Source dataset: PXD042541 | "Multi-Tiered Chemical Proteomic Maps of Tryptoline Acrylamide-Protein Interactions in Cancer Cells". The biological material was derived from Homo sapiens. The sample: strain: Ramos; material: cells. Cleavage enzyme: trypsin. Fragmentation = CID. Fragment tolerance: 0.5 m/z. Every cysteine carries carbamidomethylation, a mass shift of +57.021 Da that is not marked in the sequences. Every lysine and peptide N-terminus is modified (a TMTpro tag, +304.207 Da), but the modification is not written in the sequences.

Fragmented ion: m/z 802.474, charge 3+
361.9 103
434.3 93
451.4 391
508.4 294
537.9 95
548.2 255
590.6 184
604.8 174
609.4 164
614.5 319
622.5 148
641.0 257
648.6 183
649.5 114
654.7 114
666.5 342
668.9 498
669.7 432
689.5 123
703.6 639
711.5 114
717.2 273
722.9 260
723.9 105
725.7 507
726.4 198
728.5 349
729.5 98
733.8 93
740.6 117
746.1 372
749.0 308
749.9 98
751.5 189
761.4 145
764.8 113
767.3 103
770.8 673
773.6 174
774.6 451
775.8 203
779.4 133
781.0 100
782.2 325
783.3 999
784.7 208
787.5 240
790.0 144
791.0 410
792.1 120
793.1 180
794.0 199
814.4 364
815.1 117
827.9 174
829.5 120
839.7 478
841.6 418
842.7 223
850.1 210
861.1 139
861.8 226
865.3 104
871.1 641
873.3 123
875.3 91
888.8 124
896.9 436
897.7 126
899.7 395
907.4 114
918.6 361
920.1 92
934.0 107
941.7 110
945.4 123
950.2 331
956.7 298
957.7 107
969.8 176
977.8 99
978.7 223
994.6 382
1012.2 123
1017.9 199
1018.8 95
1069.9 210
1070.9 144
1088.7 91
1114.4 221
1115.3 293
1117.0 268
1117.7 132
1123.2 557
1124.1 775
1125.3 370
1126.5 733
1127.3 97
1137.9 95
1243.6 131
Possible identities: {"EKNNLEIDLNYK": "firm, 99%"}
Monoisotopic mass: 2404.3784 Da
Matched intensity: 25%
Source protein: Rho-associated protein kinase 1 (ROCK1, Q13464)
Taxon: Homo sapiens
Order taken from the database: E1-K2, L5-E6
Peak labels: 451.4 = y1+, 614.5 = y2+, 728.5 = y3+, 841.6 = y4+, 956.7 = y5+, 770.8 = y10++, 548.2 = b4++, 668.9 = b6++, 725.7 = b7++, 783.3 = b8++, 839.7 = b9++, 896.9 = b10++, 729.5 = y3+ iso1, 842.7 = y4+ iso1, 957.7 = y5+ iso1